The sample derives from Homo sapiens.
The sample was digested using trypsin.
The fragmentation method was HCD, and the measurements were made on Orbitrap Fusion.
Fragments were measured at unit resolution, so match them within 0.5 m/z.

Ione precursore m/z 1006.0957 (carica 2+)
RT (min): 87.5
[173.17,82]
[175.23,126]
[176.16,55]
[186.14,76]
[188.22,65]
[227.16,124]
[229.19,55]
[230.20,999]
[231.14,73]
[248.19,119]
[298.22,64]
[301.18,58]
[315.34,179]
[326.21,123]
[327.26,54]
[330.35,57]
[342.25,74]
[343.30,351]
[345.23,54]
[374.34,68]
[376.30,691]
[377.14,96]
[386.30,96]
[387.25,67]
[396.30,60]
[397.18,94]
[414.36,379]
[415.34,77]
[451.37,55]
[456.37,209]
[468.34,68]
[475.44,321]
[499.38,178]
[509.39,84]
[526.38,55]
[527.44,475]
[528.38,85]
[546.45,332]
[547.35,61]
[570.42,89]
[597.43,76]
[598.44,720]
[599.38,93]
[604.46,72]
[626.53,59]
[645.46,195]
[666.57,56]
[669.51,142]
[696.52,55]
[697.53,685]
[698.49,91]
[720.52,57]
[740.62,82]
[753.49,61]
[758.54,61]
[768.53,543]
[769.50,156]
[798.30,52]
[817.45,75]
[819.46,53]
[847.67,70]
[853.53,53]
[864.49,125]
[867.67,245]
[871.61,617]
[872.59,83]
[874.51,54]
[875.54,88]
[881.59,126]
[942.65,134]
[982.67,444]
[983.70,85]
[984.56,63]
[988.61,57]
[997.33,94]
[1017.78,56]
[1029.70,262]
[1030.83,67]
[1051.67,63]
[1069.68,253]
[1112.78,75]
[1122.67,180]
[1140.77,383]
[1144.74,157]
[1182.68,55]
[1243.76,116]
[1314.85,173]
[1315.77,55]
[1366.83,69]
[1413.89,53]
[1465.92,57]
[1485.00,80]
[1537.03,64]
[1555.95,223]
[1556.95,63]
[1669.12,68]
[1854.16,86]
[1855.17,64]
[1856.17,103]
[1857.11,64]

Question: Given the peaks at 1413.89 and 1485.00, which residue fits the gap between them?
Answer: A residue mass of 71.04, that of alanine (A), matches the observed gap of 71.11.

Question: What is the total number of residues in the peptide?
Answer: Peptide length = 16 residues.

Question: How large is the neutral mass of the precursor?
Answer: Multiplying (m/z − 1.00728) by 2 gives a neutral mass of 2010.177 Da.

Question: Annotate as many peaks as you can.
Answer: y1+ (376.30); y2+ (475.44); y3+ (546.45); y4+ (645.46); y6+ (871.61); y7+ (942.65); y8+ (1029.70); y9+ (1144.74); y10+ (1243.76); y11+ (1314.85); y12+ (1413.89); y13+ (1485.00); b2+ (414.36); b3+ (527.44); b4+ (598.44); b5+ (697.53); b6+ (768.53); b7+ (867.67); b8+ (982.67); b9+ (1069.68); b10+ (1140.77); b12+ (1366.83); b13+ (1465.92); b14+ (1537.03); y6-H2O+ (853.53); b2-H2O+ (396.30); b3-H2O+ (509.39); b9-H2O+ (1051.67); b10-H2O+ (1122.67); a2+ (386.30); a3+ (499.38); a4+ (570.42); a5+ (669.51); a6+ (740.62); a10+ (1112.78); parent-H2O++ (997.33); y1+ iso1 (377.14); b2+ iso1 (415.34); b3+ iso1 (528.38); y3+ iso1 (547.35); b4+ iso1 (599.38); b5+ iso1 (698.49); b6+ iso1 (769.50); y6+ iso1 (872.59); b8+ iso1 (983.70); y8+ iso1 (1030.83); y11+ iso1 (1315.77)

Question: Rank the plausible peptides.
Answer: [TMT6plex]-PSLAVAVDSAPEVAVK[TMT6plex]
Certainty: 99%

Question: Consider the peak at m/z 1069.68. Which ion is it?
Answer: The signal at m/z 1069.68 is annotated b9+: the first 9 residues (PSLAVAVDS), charge 1+.

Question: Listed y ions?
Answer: y1, y2, y3, y4, y6, y7, y8, y9, y10, y11, y12 and y13.

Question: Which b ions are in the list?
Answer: b2, b3, b4, b5, b6, b7, b8, b9, b10, b12, b13 and b14.